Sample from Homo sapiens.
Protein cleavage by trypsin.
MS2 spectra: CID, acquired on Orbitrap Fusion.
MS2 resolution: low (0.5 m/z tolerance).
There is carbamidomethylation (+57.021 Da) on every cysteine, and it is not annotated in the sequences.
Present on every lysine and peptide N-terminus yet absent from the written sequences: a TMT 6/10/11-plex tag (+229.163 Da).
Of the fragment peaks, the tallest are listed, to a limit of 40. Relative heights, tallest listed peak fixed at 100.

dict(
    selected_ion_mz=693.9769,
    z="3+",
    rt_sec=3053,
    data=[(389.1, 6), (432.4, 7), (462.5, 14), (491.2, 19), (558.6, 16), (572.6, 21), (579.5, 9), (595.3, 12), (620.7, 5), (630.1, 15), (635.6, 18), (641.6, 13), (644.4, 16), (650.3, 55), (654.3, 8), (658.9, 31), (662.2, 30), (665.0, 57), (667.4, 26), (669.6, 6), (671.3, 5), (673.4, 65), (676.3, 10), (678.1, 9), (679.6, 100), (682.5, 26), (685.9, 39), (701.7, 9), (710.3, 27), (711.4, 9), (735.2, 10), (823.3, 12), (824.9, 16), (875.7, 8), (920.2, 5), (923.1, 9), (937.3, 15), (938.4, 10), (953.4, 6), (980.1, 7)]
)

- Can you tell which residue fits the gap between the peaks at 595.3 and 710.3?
  The residue matching the gap of 115.0 is aspartate (D), residue mass 115.0.

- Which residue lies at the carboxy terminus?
  Residue: arginine (R).

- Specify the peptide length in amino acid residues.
  Peptide length = 15 residues.

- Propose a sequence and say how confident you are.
  CECPM[Oxidation]GYNLDYTGVR, probability 0.99

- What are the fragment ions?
  y4 (432.4) | y5 (595.3) | y6 (710.3) | y7 (823.3) | y8 (937.3) | y10 2+ (579.5) | y12 2+ (701.7) | b5 (923.1) | b6 (980.1) | b7 2+ (572.6) | b9 2+ (685.9) | b11 2+ (824.9) | b12 2+ (875.7) | b14 2+ (953.4) | a2 (491.2) | y6 M+1 (711.4) | y8 M+1 (938.4)

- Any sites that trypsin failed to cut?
  None present.

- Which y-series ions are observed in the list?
  y4, y5, y6, y7, y8, y10 and y12.

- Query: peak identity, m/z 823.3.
  The ion observed at m/z 823.3 is y7. It represents the last 7 residues (LDYTGVR), charge 1+.

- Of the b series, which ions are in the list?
  b5, b6, b7, b9, b11, b12 and b14.